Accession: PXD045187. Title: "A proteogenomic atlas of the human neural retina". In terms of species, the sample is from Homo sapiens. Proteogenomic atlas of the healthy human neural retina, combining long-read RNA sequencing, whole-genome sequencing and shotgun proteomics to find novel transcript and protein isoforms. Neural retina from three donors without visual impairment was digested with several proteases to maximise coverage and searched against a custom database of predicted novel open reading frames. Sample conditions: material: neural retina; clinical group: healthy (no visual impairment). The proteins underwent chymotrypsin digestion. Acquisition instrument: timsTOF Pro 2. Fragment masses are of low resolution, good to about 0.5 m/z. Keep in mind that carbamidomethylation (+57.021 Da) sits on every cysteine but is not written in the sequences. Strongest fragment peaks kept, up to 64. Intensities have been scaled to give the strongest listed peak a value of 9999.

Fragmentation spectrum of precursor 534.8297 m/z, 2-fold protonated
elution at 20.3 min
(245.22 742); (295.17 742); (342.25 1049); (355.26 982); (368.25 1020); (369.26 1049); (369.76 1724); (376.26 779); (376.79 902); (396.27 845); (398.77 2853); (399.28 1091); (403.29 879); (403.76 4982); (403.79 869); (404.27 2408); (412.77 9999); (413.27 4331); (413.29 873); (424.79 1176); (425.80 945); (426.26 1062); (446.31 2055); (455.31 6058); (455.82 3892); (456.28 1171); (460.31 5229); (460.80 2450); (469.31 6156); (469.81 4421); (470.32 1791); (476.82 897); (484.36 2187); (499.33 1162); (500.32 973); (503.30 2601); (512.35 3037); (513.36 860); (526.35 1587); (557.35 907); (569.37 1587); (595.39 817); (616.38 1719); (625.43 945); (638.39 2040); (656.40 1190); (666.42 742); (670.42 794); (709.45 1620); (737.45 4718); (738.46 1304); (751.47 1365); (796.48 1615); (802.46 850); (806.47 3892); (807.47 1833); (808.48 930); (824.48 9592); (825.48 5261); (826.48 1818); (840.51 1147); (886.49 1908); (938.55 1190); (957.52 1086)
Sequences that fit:
#1 RGKAVGPASIL - secure, 99%
Mods: none
Calculated monoisotopic mass: 1067.6451 Da
Error: -0.3 ppm
Matched intensity: 46%
Bond coverage: 8 of 10
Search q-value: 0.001
Taxon: Homo sapiens
Measured neutral mass: 1067.645 Da
Fragment matches: 245.22 y2 | 342.25 b3 | 396.27 b4-NH3 | 403.29 y4 | 412.77 b9²⁺ | 413.27 b4 | 469.31 b10²⁺ | 484.36 a5 | 500.32 y5 | 512.35 b5 | 513.36 b5+i | 557.35 y6 | 569.37 b6 | 638.39 y7-H2O or a7 | 656.40 y7 | 666.42 b7 | 709.45 y8-H2O or a8 | 737.45 b8 | 738.46 b8+i | 806.47 b9-H2O | 824.48 b9 | 825.48 b9+i